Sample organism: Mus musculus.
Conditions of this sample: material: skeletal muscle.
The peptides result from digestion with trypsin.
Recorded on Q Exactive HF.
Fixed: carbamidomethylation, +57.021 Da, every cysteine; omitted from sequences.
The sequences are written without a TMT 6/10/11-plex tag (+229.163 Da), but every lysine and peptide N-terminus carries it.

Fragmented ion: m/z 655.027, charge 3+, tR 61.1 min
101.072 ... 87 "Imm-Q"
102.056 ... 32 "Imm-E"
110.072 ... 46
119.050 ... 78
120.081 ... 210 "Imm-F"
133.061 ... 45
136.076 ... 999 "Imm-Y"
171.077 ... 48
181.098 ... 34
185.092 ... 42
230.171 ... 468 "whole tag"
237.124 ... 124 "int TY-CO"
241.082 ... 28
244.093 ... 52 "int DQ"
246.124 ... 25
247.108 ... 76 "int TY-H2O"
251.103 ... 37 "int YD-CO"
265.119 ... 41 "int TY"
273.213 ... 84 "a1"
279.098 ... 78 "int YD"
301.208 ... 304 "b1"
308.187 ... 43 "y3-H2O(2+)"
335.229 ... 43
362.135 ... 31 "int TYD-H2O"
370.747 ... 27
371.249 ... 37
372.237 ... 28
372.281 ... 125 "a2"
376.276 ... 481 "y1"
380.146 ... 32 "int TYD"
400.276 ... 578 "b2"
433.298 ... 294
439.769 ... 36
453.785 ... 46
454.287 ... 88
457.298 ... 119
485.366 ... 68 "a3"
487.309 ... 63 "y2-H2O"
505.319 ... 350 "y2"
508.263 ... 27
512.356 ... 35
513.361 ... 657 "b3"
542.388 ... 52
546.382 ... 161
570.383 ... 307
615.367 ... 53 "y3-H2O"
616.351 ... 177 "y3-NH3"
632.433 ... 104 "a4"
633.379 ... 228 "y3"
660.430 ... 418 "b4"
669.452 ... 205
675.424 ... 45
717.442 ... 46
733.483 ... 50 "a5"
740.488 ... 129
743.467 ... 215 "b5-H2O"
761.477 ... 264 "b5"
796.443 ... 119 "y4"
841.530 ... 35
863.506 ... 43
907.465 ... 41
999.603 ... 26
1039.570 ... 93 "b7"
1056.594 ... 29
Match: AVLFTYDQYQEK
Match probability: 0.99
Modified residues: only the fixed ones
Calculated mass: 1962.0504 Da
Share of listed intensity explained: 75%
Bond coverage: 10 of 11
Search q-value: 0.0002
Observed mass: 1962.059 Da
Residues whose order the peaks leave open: Y6-D7
Probably mixed in: AVGIVATTGVSTEIGK, 3+, precursor 654.40. Ions: y2 433.298, b3 457.298, y3 546.382, b4 570.383, b5 669.452, y4 675.424, b6 740.488, y6 863.506, b9 999.603